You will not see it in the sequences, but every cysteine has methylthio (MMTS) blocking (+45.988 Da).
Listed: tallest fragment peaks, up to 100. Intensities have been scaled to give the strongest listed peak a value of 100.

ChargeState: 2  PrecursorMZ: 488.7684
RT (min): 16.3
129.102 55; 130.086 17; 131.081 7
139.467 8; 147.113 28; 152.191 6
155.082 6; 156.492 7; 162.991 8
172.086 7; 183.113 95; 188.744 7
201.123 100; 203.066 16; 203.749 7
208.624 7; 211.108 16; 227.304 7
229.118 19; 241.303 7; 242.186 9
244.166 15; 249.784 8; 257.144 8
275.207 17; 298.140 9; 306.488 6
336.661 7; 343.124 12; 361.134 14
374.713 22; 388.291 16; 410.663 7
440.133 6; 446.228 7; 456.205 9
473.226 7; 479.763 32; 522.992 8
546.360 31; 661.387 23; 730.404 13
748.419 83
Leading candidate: EVSDGTLKK
How sure: 0.99
Modified residues: none; Monoisotopic mass: 975.5237 Da; Error: -1.5 ppm; Share of listed intensity explained: 65%; Cleavages seen: 6 of 8; Termini: one end was not made by the enzyme
Assigned peaks: 147.113 is y(1), 275.207 is y(2), 388.291 is y(3), 546.360 is y(5), 661.387 is y(6), 748.419 is y(7), 374.713 is y(7)++, 229.118 is b(2), 129.102 is y(1)-H2O, 130.086 is y(1)-NH3, 730.404 is y(7)-H2O, 211.108 is b(2)-H2O, 298.140 is b(3)-H2O, 201.123 is a(2), 479.763 is parent-H2O++, 203.066 is internal-SD, 242.186 is internal-LK, 361.134 is internal-SDGT

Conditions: The sample was obtained from Marchantia polymorpha. Proteolytic enzyme: trypsin. Spectra from Orbitrap Exploris 480, fragmentation method HCD.